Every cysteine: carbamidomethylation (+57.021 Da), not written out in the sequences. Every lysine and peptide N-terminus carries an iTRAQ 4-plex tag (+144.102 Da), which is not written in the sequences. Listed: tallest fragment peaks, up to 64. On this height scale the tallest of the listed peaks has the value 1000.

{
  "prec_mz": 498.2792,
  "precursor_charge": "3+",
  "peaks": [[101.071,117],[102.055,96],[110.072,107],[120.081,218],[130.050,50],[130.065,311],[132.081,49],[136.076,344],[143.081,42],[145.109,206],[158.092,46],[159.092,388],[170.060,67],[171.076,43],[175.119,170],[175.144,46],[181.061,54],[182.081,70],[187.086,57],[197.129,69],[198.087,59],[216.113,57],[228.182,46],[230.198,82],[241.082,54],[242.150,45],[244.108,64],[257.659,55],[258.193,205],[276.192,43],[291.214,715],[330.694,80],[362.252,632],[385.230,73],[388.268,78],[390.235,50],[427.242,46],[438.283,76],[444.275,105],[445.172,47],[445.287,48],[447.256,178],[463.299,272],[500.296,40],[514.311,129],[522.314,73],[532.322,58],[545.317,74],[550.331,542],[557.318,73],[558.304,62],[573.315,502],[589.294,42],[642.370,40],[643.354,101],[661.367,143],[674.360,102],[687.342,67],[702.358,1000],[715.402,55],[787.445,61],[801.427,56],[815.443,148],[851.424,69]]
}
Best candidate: LWEELQSTAK, 99%
Mods: only the fixed ones
Calculated mass: 1491.8177 Da
Matched intensity: 62%
Bonds covered: 9 of 9
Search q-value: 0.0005
Protein: Spectrin beta chain, erythrocytic (Sptb, P15508)
Taxon: Mus musculus
Peaks accounted for: 101.071 [imm Q], 102.055 [imm E], 145.109 [intact tag], 159.092 [imm W], 230.198 [a1], 242.150 [LQ internal], 258.193 [b1], 291.214 [y1], 330.694 [y5-H2O++], 362.252 [y2], 444.275 [b2], 445.172 [WEE internal], 445.287 [y3-H2O], 463.299 [y3], 532.322 [y4-H2O], 545.317 [a3], 550.331 [y4], 573.315 [b3], 661.367 [y5-NH3], 674.360 [a4], 702.358 [b4], 787.445 [a5], 815.443 [b5]

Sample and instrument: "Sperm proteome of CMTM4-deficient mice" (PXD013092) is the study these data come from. This one is from Mus musculus. Proteolysis: trypsin. Run on Q Exactive.